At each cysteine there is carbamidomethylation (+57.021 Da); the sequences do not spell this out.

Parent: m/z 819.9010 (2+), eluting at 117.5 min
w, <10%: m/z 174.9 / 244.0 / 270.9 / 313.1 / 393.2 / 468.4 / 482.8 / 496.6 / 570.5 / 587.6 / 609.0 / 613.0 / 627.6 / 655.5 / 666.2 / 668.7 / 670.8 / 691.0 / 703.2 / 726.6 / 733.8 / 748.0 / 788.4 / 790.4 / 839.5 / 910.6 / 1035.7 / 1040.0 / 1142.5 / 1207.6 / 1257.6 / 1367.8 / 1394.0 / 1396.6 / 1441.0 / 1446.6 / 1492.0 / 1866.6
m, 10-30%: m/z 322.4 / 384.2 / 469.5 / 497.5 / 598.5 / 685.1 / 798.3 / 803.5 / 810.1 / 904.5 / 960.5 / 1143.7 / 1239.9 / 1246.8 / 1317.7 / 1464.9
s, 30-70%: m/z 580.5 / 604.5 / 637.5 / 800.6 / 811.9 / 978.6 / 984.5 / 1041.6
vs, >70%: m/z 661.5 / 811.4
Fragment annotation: y2 (322.4) | y3 (393.2) | y5 (604.5) | y6 (661.5) | y8 (984.5) | y9 (1041.6) | y10 (1142.5) | y12++ (685.1) | b5 (384.2) | b6 (497.5) | b7 (598.5) | b8 (655.5) | b10 (978.6) | b11 (1035.7) | b13 (1246.8) | b14 (1317.7) | b15 (1464.9) | y7-H2O (803.5) | b7-H2O (580.5) | b8-H2O (637.5) | b9-H2O (800.6) | b10-H2O (960.5) | a6 (469.5) | a7 (570.5) | a8 (627.6)
Match: GAAALLTGYCGPNAFR
ID confidence: 0.99
Molecular formula: C72H111N21O21S
Intensity explained: 62%
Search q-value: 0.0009
Protein: Dinitrogenase iron-molybdenum cofactor domain-containing protein (dnl_53040, A0A975GJC6)

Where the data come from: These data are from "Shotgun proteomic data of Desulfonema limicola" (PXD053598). Sample organism: Desulfonema limicola str. Jadebusen. Recorded for this sample: strain: Jadebusen; material: cells; extract: whole-cell urea/thiourea lysate, tryptic in-solution digest (shotgun). The protein sample was treated with trypsin for digestion. Note that the instrument was Bruker Daltonics amaZon series. Fragments were measured at unit resolution, so match them within 0.5 m/z.